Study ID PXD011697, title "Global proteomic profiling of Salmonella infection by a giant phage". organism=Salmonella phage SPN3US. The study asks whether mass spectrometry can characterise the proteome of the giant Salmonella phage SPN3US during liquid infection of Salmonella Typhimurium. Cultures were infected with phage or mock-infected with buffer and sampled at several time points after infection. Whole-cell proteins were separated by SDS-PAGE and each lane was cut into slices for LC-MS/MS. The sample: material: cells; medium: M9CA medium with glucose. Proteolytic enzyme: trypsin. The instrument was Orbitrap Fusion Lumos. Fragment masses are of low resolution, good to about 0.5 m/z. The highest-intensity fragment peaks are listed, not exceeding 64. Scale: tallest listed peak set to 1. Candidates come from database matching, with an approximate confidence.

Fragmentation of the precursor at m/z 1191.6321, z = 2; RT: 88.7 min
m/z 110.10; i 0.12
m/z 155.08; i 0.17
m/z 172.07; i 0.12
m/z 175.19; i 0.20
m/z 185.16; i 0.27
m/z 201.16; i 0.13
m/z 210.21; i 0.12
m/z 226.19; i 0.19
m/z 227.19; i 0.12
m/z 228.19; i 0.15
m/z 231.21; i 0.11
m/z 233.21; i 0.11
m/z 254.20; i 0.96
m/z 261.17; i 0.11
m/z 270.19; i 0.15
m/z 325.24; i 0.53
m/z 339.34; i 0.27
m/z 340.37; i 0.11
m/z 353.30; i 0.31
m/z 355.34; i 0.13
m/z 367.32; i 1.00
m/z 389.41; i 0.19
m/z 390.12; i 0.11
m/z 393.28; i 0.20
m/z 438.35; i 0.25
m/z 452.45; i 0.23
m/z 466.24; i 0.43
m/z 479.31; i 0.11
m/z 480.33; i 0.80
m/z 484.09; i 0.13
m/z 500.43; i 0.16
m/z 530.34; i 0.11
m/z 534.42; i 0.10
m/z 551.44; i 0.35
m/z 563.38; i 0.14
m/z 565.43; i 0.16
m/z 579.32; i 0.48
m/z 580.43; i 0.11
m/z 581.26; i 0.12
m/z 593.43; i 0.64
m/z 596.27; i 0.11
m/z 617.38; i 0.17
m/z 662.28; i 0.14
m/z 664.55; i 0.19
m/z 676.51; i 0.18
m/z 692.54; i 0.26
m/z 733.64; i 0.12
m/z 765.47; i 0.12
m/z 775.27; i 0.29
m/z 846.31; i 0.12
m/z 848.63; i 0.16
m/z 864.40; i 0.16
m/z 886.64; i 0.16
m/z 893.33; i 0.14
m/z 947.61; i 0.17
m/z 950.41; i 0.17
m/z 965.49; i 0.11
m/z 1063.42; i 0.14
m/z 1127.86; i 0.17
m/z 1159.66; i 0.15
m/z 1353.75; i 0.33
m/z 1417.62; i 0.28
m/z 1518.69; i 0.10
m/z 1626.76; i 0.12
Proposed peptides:
1. VPGVLLLTATPEQLGM(+15.99)ESHFAR	firm, 99%
Theoretical neutral mass: 2381.2413 Da
Error: +3.5 ppm
Explained intensity: 43%
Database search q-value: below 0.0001
Residues the ladder does not order: V1-G3, T8-A9, P11-Q13, M16-E17, F20-A21
Peak identities:
110.10  immonium H
175.19  y1
226.19  a3
228.19  y2-H2O
254.20  b3
325.24  a4
353.30  b4
393.28  y3
438.35  a5
466.24  b5
530.34  y4
551.44  a6
579.32  b6
580.43  b6 iso1
617.38  y5
664.55  a7
692.54  b7
765.47  a8
893.33  y7
947.61  b10-H2O
950.41  y8
1063.42  y9
1417.62  y12
1518.69  y13